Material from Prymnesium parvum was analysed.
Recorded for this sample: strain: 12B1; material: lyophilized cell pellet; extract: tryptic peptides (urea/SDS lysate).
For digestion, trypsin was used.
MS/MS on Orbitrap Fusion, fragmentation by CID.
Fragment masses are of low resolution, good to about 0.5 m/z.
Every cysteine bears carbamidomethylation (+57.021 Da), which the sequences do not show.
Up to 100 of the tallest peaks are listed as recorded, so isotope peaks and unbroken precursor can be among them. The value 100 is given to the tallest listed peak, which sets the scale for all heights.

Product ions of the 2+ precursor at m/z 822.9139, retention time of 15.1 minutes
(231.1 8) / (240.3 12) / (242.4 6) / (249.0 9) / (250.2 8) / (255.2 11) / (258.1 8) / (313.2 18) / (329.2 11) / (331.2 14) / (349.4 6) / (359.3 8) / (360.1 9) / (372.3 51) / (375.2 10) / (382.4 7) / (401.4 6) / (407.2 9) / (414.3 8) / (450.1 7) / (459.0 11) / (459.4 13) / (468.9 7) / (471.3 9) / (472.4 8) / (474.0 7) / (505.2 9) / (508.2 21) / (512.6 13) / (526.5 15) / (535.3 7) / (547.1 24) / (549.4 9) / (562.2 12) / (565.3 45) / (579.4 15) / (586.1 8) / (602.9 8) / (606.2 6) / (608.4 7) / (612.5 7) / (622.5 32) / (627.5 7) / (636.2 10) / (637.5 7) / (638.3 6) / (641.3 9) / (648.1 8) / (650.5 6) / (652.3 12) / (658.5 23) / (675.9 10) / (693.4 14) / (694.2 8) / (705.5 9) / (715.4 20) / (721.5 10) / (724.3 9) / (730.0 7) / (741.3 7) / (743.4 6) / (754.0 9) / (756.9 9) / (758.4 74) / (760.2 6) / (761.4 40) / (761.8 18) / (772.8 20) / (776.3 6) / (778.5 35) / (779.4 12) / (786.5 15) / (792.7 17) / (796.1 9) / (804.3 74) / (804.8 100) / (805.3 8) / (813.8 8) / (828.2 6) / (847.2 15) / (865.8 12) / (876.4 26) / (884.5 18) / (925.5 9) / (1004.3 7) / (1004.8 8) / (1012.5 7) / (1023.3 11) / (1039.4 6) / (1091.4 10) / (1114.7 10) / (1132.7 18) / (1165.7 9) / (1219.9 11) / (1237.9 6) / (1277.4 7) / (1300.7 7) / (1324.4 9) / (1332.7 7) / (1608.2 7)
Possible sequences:
* AAAVAEQQDQATASKR, very likely, 90%
Cleavages seen: 7 of 15
Peak annotations: 372.3 = y3-H2O | 761.4 = y7 | 778.5 = y15-H2O 2+ | 622.5 = y11-H2O 2+ | 876.4 = y8 | 1132.7 = y10 | 313.2 = b4 | 884.5 = b9 | 562.2 = y5 | 641.3 = b7 | 813.8 = p-H2O 2+ | 1332.7 = y12 | 1012.5 = b10 | 741.3 = a8 | 743.4 = y7-H2O